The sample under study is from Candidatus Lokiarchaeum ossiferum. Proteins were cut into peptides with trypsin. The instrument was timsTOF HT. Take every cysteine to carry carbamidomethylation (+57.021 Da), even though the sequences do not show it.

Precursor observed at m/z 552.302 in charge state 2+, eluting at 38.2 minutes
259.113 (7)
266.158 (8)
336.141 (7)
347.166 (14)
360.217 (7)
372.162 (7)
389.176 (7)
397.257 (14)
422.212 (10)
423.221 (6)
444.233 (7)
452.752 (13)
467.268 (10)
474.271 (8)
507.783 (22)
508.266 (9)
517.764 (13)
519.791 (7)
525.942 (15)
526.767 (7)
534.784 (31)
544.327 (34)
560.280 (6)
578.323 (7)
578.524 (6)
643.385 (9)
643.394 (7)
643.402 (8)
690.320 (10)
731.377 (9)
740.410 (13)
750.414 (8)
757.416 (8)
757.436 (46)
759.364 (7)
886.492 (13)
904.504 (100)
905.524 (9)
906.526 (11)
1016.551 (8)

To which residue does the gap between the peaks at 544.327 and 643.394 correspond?
They sit 99.067 apart, and that matches valine (V) (residue mass 99.068).

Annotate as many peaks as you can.
397.257: y3 +LHK | 544.327: y4 +F | 643.394: y5 +V | 757.436: y6 +N | 904.504: y7 +F | 452.752: y7++ | 347.166: b3 +AQF | 560.280: b5 +NV | 740.410: y6-NH3 | 508.266: y8-NH3++ | 690.320: b6-NH3 | 474.271: int. NVFL

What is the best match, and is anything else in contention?
AQFNVFLHK
Probability: 0.99

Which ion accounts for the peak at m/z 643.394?
m/z: 643.394 | Ion: y5 | Description: the last 5 residues (VFLHK), charge 1+

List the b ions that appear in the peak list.
b3 and b5.